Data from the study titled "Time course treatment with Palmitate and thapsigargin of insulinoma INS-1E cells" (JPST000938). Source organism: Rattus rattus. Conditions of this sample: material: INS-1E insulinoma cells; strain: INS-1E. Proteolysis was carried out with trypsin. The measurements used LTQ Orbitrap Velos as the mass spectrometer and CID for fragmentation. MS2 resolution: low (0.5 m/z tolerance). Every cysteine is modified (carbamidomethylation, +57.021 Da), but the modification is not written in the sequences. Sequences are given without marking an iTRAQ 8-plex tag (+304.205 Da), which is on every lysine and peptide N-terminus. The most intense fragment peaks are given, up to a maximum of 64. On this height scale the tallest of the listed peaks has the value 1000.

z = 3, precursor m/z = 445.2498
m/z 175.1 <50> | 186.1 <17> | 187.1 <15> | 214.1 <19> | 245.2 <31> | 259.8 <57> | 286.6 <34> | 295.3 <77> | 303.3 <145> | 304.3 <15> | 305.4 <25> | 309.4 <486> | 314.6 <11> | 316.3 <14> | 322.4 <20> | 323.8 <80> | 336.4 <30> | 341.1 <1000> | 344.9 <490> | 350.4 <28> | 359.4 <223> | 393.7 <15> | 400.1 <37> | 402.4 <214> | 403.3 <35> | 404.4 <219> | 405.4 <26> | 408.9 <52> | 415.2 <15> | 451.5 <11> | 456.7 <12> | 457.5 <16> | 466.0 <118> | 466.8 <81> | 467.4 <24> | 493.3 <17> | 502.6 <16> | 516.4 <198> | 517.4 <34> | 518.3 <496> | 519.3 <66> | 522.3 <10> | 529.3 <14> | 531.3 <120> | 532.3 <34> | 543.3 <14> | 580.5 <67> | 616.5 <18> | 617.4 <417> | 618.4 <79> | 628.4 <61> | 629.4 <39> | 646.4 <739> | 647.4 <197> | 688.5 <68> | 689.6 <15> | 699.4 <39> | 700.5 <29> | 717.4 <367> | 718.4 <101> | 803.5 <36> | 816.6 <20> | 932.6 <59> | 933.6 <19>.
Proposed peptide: VNVADEVQR
Confidence in the match: firm, 99%
Theoretical neutral mass: 1332.7304 Da; Matched intensity: 75%; Source protein: Beta-adducin (Add2, Q05764); Residues: 443-451; Stretches of unproven order: none
Fragment assignments: 175.1 -> y1+, 303.3 -> y2+, 309.4 -> b3++, 323.8 -> y5++, 344.9 -> b4++, 350.4 -> y6-H2O++, 359.4 -> y6++, 402.4 -> y3+, 403.3 -> y3+ M+1, 404.4 -> b1+, 405.4 -> b1+ M+1, 408.9 -> y7++, 466.0 -> y8++, 516.4 -> b7++, 518.3 -> b2+, 519.3 -> b2+ M+1, 531.3 -> y4+, 532.3 -> y4+ M+1, 580.5 -> b8++, 617.4 -> b3+, 618.4 -> b3+ M+1, 628.4 -> y5-H2O+, 646.4 -> y5+, 647.4 -> y5+ M+1, 688.5 -> b4+, 689.6 -> b4+ M+1, 699.4 -> y6-H2O+, 717.4 -> y6+, 718.4 -> y6+ M+1, 803.5 -> b5+, 932.6 -> b6+, 933.6 -> b6+ M+1